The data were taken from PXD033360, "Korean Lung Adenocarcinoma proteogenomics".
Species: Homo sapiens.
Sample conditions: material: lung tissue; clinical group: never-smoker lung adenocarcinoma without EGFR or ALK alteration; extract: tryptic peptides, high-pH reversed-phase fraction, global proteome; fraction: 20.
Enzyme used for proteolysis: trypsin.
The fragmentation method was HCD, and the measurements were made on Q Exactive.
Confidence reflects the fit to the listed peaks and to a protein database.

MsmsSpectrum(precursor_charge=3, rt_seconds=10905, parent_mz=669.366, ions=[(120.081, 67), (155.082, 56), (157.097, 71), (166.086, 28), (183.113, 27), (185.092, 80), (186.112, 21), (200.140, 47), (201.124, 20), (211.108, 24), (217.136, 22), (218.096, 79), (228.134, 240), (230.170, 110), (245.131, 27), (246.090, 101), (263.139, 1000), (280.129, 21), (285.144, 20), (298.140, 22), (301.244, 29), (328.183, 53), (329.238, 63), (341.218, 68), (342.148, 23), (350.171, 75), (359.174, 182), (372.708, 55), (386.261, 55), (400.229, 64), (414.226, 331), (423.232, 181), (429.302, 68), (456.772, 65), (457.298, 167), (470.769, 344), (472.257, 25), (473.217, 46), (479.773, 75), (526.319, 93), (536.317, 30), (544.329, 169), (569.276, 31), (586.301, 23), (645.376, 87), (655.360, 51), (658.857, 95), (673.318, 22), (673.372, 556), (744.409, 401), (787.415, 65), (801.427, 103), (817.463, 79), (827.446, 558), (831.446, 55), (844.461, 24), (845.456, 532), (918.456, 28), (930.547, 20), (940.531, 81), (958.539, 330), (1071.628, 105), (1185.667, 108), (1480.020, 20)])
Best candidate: [TMT6plex]-VGASEATLLNMLNISPF
P(correct): 99%
Elemental formula: C87[13C]4H149N20[15N]O27S
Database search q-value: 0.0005
Observed mass: 2005.076 Da
Cleavage: one end was not made by the enzyme
Stretches of unproven order: M11-I14
Explained peaks: immonium F at 120.081, SP-CO internal at 157.097, y1 at 166.086, IS-H2O internal at 183.113, SP internal at 185.092, LN-CO internal at 200.140, IS internal at 201.124, ML-CO internal at 217.136, NM-CO internal at 218.096, LN internal at 228.134, whole tag at 230.170, ML internal at 245.131, NM internal at 246.090, y2 at 263.139, a1 at 301.244, b1 at 329.238, LLN internal at 341.218, y3 at 350.171, LNM internal at 359.174, b2 at 386.261, a3 at 429.302, b3 at 457.298, LLNM internal at 472.257, NMLN internal at 473.217, b4-H2O at 526.319, b4 at 544.329, a5 at 645.376, b5-H2O at 655.360, b5 at 673.372, b6 at 744.409, a7 at 817.463, b7-H2O at 827.446, b7 at 845.456, a8 at 930.547, b8-H2O at 940.531, b8 at 958.539, b9 at 1071.628, b10 at 1185.667